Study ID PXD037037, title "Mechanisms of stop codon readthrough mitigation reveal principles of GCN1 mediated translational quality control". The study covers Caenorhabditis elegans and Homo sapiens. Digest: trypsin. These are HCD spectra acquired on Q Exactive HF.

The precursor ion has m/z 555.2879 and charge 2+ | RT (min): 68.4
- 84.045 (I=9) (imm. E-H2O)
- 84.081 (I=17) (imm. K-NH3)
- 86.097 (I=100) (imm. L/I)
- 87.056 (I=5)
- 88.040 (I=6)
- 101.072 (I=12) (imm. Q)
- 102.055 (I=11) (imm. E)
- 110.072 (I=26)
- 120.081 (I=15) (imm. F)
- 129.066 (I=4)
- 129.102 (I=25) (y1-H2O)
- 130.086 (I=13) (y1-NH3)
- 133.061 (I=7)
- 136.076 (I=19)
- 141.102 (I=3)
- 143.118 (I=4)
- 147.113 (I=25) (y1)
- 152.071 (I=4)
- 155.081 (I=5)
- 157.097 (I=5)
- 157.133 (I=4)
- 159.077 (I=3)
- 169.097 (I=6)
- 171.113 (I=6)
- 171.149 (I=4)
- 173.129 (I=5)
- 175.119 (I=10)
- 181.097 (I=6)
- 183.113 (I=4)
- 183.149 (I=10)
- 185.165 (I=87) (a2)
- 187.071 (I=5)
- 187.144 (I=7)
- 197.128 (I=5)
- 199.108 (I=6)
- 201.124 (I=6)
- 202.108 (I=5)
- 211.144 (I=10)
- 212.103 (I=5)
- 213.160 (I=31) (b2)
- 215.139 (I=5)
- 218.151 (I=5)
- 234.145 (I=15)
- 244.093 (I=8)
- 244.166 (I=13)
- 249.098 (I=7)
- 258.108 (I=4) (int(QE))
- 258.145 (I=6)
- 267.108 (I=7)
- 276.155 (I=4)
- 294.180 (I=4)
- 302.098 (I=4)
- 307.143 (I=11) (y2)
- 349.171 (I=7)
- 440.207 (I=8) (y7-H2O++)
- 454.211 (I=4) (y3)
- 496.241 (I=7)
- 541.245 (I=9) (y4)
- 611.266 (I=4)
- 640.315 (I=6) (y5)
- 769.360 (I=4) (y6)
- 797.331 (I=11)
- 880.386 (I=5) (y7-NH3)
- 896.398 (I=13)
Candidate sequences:
1) LVQEVSFC[+57.0215]K (prob. 0.99)
Error: +2.3 ppm
Bonds covered: 7 of 8
Protein's organism: Caenorhabditis elegans
Measured neutral mass: 1108.561 Da
Stretches of unproven order: L1-V2
Likely also present: IVVGEDFDSK, charge 2, m/z 554.78; its peaks: y2 234.145, y3 349.171, y4 496.241, y5 611.266, y7 797.331, y8 896.398